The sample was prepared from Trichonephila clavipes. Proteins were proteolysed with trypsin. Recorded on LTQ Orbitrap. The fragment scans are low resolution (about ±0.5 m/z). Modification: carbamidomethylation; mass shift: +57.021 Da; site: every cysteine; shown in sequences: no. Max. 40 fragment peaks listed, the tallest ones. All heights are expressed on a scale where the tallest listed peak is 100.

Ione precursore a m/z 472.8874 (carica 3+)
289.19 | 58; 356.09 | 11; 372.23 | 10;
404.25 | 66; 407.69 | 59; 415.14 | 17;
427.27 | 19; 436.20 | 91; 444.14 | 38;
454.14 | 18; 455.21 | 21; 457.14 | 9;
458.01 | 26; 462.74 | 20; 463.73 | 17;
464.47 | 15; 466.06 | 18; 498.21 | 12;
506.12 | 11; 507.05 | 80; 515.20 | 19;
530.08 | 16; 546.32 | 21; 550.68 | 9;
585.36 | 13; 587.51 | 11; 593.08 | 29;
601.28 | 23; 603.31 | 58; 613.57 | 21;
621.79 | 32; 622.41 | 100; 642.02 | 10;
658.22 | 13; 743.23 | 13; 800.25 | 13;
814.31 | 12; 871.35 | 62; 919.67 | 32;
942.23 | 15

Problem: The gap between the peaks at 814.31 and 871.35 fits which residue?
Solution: Subtraction gives 57.04, which matches the residue mass of glycine (G) (57.02).

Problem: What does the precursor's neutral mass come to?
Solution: 1415.640 Da, which is the difference m/z − 1.00728 multiplied by 3.

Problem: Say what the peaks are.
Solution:
289.19	y(3)
372.23	b(10)++
404.25	y(4)
407.69	b(11)++
427.27	b(12)-H2O++
436.20	b(12)++
444.14	y(11)++
462.74	b(13)-H2O++
498.21	b(14)-H2O++
515.20	y(13)++
546.32	y(6)
550.68	y(14)++
585.36	y(15)-H2O++ or y(7)-H2O
601.28	b(8)
603.31	y(7)
621.79	b(17)++
743.23	b(10)
814.31	b(11)
871.35	b(12)

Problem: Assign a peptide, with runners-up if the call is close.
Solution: GGDSAAAAAAAGAADGGR
Probability correct: 99%

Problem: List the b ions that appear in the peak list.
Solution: b8, b10, b11, b12 and b17.

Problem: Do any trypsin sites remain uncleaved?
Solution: None.